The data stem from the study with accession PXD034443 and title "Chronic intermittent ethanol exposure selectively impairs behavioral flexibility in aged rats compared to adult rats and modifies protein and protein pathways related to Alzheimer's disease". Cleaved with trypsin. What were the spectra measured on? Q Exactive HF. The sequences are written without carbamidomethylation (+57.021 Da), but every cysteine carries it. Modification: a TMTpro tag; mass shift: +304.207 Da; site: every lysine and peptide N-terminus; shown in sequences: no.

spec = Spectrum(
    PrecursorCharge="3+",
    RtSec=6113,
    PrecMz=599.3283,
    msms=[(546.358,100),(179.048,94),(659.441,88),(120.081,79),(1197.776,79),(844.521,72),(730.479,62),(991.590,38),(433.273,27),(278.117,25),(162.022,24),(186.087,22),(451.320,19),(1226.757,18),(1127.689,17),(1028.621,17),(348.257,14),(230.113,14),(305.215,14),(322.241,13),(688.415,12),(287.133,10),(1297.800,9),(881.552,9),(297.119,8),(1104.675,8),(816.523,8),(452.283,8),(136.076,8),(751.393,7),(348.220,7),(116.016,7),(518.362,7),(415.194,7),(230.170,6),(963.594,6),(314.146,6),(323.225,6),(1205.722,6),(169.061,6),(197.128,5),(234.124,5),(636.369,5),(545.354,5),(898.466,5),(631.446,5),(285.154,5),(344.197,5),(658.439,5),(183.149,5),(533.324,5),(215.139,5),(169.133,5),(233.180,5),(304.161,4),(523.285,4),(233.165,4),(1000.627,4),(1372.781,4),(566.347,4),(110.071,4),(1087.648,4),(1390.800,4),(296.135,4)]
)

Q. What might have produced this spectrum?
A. {"GALLANFLTQGQVC": 0.99}

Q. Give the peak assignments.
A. 179.048 (y1) | 278.117 (y2) | 433.273 (b2) | 546.358 (b3) | 659.441 (b4) | 730.479 (b5) | 844.521 (b6) | 991.590 (b7) | 1104.675 (b8) | 1205.722 (b9) | 1390.800 (b11) | 1087.648 (b8-NH3) | 1372.781 (b11-H2O) | 518.362 (a3) | 631.446 (a4) | 816.523 (a6) | 963.594 (a7) | 186.087 (internal AN) | 197.128 (internal LT-H2O) | 215.139 (internal LT) | 230.113 (internal TQ) | 285.154 (internal GQV) | 287.133 (internal TQG) | 314.146 (internal QGQ) | 415.194 (internal TQGQ) | 120.081 (Imm-F) | 305.215 (cleaved tag)

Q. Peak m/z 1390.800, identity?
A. The ion at m/z 1390.800 is b11, corresponding to the first 11 residues (GALLANFLTQG), charge 1+.

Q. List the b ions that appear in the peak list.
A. b2, b3, b4, b5, b6, b7, b8, b9 and b11.

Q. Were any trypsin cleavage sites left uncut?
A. Zero.